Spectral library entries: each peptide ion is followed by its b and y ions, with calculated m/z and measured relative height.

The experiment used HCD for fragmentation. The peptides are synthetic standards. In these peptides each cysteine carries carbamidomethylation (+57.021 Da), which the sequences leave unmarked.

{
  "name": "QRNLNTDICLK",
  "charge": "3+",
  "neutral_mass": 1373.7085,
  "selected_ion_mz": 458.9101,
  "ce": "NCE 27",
  "peakList": [[147.11, 26.0, "y1"], [200.11, 3.0, "b3^2+"], [210.62, 1.0, "y3^2+"], [256.65, 7.0, "b4^2+"], [260.20, 26.0, "y2"], [267.16, 6.0, "y4^2+"], [285.17, 7.0, "b2"], [313.67, 18.0, "b5^2+"], [324.67, 5.0, "y5^2+"], [364.20, 6.0, "b6^2+"], [375.20, 8.0, "y6^2+"], [399.21, 57.0, "b3"], [420.23, 92.0, "y3"], [421.71, 4.0, "b7^2+"], [432.22, 8.0, "y7^2+"], [478.25, 2.0, "b8^2+"], [512.29, 67.0, "b4"], [533.31, 100.0, "y4"], [623.83, 5.0, "y10^2+"], [626.34, 54.0, "b5"], [648.34, 77.0, "y5"], [727.38, 2.0, "b6"], [749.39, 68.0, "y6"], [842.41, 8.0, "b7"], [863.43, 14.0, "y7"]]
}

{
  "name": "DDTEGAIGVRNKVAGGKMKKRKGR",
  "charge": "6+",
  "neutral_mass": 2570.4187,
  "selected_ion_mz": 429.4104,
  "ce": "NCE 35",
  "peakList": [[175.12, 15.0, "y1"], [231.06, 21.0, "b2"], [232.14, 3.0, "y2"], [301.86, 1.0, "y7^3+"], [322.72, 3.0, "y5^2+"], [332.11, 3.0, "b3"], [360.24, 4.0, "y3"], [363.57, 4.0, "y9^3+"], [382.57, 22.0, "y10^3+"], [386.77, 8.0, "y6^2+"], [406.25, 49.0, "y11^3+"], [439.27, 13.0, "y12^3+"], [452.29, 17.0, "y7^2+"], [516.34, 4.0, "y4"], [518.17, 1.0, "b5"], [544.85, 10.0, "y9^2+"], [572.02, 4.0, "y15^3+"], [573.36, 49.0, "y10^2+"], [605.04, 4.0, "y16^3+"], [608.87, 100.0, "y11^2+"], [624.05, 44.0, "y17^3+"], [658.41, 10.0, "y12^2+"], [661.75, 13.0, "y18^3+"], [685.42, 2.0, "y19^3+"], [704.43, 2.0, "y20^3+"]]
}

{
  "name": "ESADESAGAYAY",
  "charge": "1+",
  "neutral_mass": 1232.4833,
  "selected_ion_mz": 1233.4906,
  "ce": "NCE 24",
  "peakList": [[403.15, 8.0, "b4"], [416.18, 8.0, "y3"], [487.22, 1.0, "y4"], [532.19, 8.0, "b5"], [544.24, 3.0, "y5"], [615.28, 19.0, "y6"], [619.22, 6.0, "b6"], [690.26, 25.0, "b7"], [702.31, 16.0, "y7"], [747.28, 23.0, "b8"], [818.32, 95.0, "b9"], [831.35, 6.0, "y8"], [946.38, 3.0, "y9"], [981.38, 100.0, "b10"], [1017.42, 4.0, "y10"], [1052.42, 91.0, "b11"]]
}

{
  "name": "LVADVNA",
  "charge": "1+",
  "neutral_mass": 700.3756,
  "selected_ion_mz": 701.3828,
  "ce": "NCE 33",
  "peakList": [[204.10, 34.0, "y2"], [213.16, 78.0, "b2"], [284.20, 13.0, "b3"], [303.17, 9.0, "y3"], [399.22, 100.0, "b4"], [498.29, 11.0, "b5"]]
}

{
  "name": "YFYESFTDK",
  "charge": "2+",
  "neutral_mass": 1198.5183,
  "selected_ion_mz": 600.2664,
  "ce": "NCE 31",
  "peakList": [[147.11, 16.0, "y1"], [262.14, 6.0, "y2"], [311.14, 30.0, "b2"], [363.19, 14.0, "y3"], [445.20, 1.0, "y7^2+"], [474.20, 2.0, "b3"], [510.26, 7.0, "y4"], [597.29, 26.0, "y5"], [726.33, 27.0, "y6"], [889.39, 100.0, "y7"], [1036.46, 22.0, "y8"]]
}

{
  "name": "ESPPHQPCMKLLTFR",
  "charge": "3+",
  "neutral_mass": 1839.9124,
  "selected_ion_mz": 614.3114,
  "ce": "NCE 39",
  "peakList": [[175.12, 36.0, "y1"], [217.08, 8.0, "b2"], [322.19, 10.0, "y2"], [423.24, 34.0, "y3"], [534.79, 5.0, "y8^2+"], [536.32, 74.0, "y4"], [583.31, 20.0, "y9^2+"], [647.34, 1.0, "y10^2+"], [649.40, 95.0, "y5"], [715.87, 13.0, "y11^2+"], [764.40, 10.0, "y12^2+"], [773.36, 2.0, "b7"], [777.50, 32.0, "y6"], [812.93, 6.0, "y13^2+"], [856.44, 2.0, "y14^2+"], [908.54, 19.0, "y7"], [1068.57, 10.0, "y8"], [1165.62, 100.0, "y9"], [1293.68, 20.0, "y10"], [1430.74, 2.0, "y11"]]
}

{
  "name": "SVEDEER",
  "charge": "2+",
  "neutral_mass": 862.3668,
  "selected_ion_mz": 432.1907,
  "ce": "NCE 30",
  "peakList": [[175.12, 9.0, "y1"], [187.11, 20.0, "b2"], [304.16, 14.0, "y2"], [433.20, 17.0, "y3"], [548.23, 20.0, "y4"], [677.27, 100.0, "y5"], [776.34, 2.0, "y6"]]
}

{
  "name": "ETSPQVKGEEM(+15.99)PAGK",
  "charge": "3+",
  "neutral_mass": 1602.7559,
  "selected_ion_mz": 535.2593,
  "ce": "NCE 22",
  "peakList": [[204.13, 4.0, "y2"], [231.10, 6.7, "b2"], [324.65, 2.7, "y6^2+"], [372.22, 21.3, "y4"], [417.69, 2.7, "y8^2+"], [481.73, 57.3, "y9^2+"], [519.26, 9.3, "y5"], [531.27, 34.7, "y10^2+"], [595.30, 18.7, "y11^2+"], [643.82, 100.0, "y12^2+"], [648.30, 12.0, "y6"], [687.34, 54.7, "y13^2+"], [737.86, 5.3, "y14^2+"], [834.37, 6.7, "y8"]]
}

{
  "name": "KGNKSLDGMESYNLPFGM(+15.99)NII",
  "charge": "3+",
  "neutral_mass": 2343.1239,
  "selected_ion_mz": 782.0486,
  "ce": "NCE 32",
  "peakList": [[132.10, 26.0, "y1"], [186.12, 3.0, "b2"], [245.19, 15.0, "y2"], [300.17, 8.0, "b3"], [372.21, 7.0, "b7^2+"], [466.24, 5.0, "b9^2+"], [515.29, 4.0, "b5"], [530.76, 18.0, "b10^2+"], [574.27, 24.0, "b11^2+"], [628.38, 15.0, "b6"], [655.81, 13.0, "b12^2+"], [712.83, 95.0, "b13^2+"], [743.40, 44.0, "b7"], [769.37, 100.0, "b14^2+"], [800.43, 9.0, "b8"], [807.41, 28.0, "y7"], [817.90, 15.0, "b15^2+"], [891.43, 15.0, "b16^2+"], [919.94, 29.0, "b17^2+"], [931.47, 19.0, "b9"], [993.46, 12.0, "b18^2+"], [1050.48, 23.0, "b19^2+"], [1060.51, 16.0, "b10"], [1147.54, 7.0, "b11"], [1310.60, 7.0, "b12"], [1424.65, 5.0, "b13"], [1537.73, 11.0, "b14"]]
}

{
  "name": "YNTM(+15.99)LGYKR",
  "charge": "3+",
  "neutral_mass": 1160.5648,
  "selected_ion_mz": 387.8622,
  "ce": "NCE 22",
  "peakList": [[175.12, 5.3, "y1"], [262.15, 2.1, "y4^2+"], [278.11, 9.6, "b2"], [303.21, 2.1, "y2"], [318.70, 3.2, "y5^2+"], [392.21, 9.6, "y6^2+"], [442.74, 72.4, "y7^2+"], [466.28, 2.1, "y3"], [499.76, 100.0, "y8^2+"], [523.30, 9.6, "y4"], [636.38, 9.6, "y5"], [783.42, 3.2, "y6"]]
}

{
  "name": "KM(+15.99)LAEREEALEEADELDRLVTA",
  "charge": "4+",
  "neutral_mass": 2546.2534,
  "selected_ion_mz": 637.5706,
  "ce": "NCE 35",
  "peakList": [[191.10, 100.0, "y2"], [195.11, 5.0, "b3^2+"], [276.14, 5.0, "b2"], [290.17, 3.0, "y3"], [502.25, 6.0, "b8^2+"], [537.77, 24.0, "b9^2+"], [559.36, 4.0, "y5"], [589.30, 2.0, "b5"], [594.31, 28.0, "b10^2+"], [658.83, 42.0, "b11^2+"], [674.38, 26.0, "y6"], [715.68, 49.0, "b18^3+"], [723.35, 35.0, "b12^2+"], [753.37, 31.0, "b19^3+"], [758.87, 9.0, "b13^2+"], [786.39, 10.0, "b20^3+"], [787.47, 15.0, "y7"], [816.38, 17.0, "b14^2+"], [880.90, 5.0, "b15^2+"], [916.51, 5.0, "y8"], [1031.54, 5.0, "y9"], [1073.01, 5.0, "b18^2+"], [1074.52, 4.0, "b9"], [1129.55, 6.0, "b19^2+"]]
}

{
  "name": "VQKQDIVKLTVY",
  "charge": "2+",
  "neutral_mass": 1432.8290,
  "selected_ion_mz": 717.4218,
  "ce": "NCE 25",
  "peakList": [[182.08, 44.4, "y1"], [228.13, 62.5, "b2"], [281.15, 26.4, "y2"], [356.23, 12.5, "b3"], [382.20, 6.9, "y3"], [406.24, 9.7, "b7^2+"], [470.28, 4.2, "b8^2+"], [484.29, 16.7, "b4"], [495.28, 8.3, "y4"], [526.83, 6.9, "b9^2+"], [577.35, 62.5, "b10^2+"], [599.31, 15.3, "b5"], [603.86, 88.9, "y10^2+"], [623.38, 27.8, "y5"], [626.88, 100.0, "b11^2+"], [667.89, 22.2, "y11^2+"], [712.40, 27.8, "b6"], [722.44, 20.8, "y6"], [811.47, 52.8, "b7"], [835.53, 11.1, "y7"], [939.56, 15.3, "b8"], [950.56, 19.4, "y8"], [1052.65, 22.2, "b9"], [1078.61, 26.4, "y9"], [1153.69, 20.8, "b10"], [1206.71, 33.3, "y10"]]
}

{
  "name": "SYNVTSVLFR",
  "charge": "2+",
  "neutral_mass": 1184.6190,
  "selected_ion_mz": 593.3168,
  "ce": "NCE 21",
  "peakList": [[175.12, 5.0, "y1"], [251.10, 27.0, "b2"], [322.19, 9.0, "y2"], [365.15, 31.0, "b3"], [435.27, 12.0, "y3"], [464.21, 31.0, "b4"], [468.27, 11.0, "y8^2+"], [534.34, 8.0, "y4"], [549.80, 3.0, "y9^2+"], [565.26, 9.0, "b5"], [621.37, 29.0, "y5"], [652.29, 2.0, "b6"], [722.42, 100.0, "y6"], [751.36, 1.0, "b7"], [821.49, 24.0, "y7"], [864.45, 2.0, "b8"], [935.53, 53.0, "y8"]]
}